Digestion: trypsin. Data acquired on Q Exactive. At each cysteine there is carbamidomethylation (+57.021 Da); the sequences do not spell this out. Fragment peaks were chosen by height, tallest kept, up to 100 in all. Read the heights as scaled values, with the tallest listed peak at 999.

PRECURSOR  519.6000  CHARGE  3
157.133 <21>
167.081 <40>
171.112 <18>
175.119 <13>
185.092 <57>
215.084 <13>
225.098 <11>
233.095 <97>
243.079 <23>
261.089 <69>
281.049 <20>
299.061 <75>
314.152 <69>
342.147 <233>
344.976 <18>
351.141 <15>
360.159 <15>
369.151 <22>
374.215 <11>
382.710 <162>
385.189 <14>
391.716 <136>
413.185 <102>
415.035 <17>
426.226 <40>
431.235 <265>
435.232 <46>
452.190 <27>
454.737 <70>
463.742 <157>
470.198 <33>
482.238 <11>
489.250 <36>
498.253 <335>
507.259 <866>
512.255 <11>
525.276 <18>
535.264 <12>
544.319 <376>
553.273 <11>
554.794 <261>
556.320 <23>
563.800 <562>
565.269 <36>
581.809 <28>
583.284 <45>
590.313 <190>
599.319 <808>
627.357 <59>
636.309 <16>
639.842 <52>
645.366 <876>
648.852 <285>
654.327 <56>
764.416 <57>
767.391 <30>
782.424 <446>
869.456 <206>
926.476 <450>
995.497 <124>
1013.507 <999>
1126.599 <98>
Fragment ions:
y10	1013.507
y6	645.366
y10^2	507.259
y12^2	599.319
y11^2	563.800
y9	926.476
y7	782.424
y5	544.319
y10-H2O^2	498.253
y13^2	648.852
y4	431.235
y11-H2O^2	554.794
b3-H2O	342.147
y8	869.456
y12-H2O^2	590.313
y7-H2O^2	382.710
y9^2	463.742
y7^2	391.716
y10-H2O	995.497
b4-H2O	413.185
y11	1126.599
a2	233.095
y9-H2O^2	454.737
b2	261.089
y6-H2O	627.357
y7-H2O	764.416
y13-H2O^2	639.842
y8^2	435.232
b12-H2O^2	583.284
y8-H2O^2	426.226
b2-H2O	243.079
internal SGSH	369.151
internal VA	171.112
b3	360.159
y1	175.119
internal SH	225.098
y3	374.215
Putative peptide: EMVALSGSHTIGQAR - confident
Mods: none
Mass error: +0.3 ppm
Bonds covered: 12 of 14